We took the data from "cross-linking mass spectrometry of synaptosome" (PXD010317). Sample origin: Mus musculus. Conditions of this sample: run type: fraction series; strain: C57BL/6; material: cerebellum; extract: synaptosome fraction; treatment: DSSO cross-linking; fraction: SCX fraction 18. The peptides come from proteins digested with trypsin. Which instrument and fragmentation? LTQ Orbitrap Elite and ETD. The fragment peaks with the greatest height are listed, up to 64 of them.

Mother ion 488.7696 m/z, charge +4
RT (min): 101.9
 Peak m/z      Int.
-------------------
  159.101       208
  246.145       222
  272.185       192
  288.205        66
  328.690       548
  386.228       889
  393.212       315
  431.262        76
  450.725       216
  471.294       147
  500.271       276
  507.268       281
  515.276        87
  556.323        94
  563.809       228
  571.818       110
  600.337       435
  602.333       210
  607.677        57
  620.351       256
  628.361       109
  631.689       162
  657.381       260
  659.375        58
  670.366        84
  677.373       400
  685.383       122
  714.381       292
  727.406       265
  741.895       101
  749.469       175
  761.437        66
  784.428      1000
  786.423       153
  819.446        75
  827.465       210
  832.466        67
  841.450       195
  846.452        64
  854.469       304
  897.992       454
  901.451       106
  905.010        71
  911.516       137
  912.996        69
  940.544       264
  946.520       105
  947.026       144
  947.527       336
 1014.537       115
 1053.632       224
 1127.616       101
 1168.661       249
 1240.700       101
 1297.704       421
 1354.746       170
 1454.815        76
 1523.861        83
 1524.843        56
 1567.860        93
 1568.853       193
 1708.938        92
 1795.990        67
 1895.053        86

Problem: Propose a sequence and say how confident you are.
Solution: DLKPENLLLDERNNIR - very high, 99%

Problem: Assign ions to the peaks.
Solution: y(2) at 288.205, z(1) at 159.101, z(2) at 272.185, z(3) at 386.228, z(4) at 500.271, z(5)^2 at 328.690, z(6)^2 at 393.212, z(7)^2 at 450.725, z(8)^2 at 507.268, z(9)^2 at 563.809, z(10)^2 at 620.351, z(11)^2 at 677.373, z(12)^2 at 741.895, z(14)^2 at 854.469, z(15)^3 at 607.677, c(2) at 246.145, c(4) at 471.294, c(5) at 600.337, c(6) at 714.381, c(7) at 827.465, c(8) at 940.544, c(9) at 1053.632, c(10) at 1168.661, c(11) at 1297.704, c(12)^2 at 727.406, c(13) at 1567.860, c(13)^2 at 784.428, c(14)^2 at 841.450, c(15)^2 at 897.992, z(5)+H at 657.381, z(6)+H at 786.423, z(7)+H at 901.451, z(8)+H at 1014.537, z(9)+H at 1127.616, z(10)+H at 1240.700, z(11)+H at 1354.746, z(14)+H at 1708.938

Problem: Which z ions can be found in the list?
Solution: z1, z2, z3, z4, z5, z6, z7, z8, z9, z10, z11, z12, z14 and z15.

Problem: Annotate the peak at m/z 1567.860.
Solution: It is c(13) at m/z 1567.860: the first 13 residues (DLKPENLLLDERN), charge 1+.

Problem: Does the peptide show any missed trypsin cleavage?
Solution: Uncut after R12; total 1.

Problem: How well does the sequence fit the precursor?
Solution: Calculated m/z: 488.7694; error: +0.3 ppm.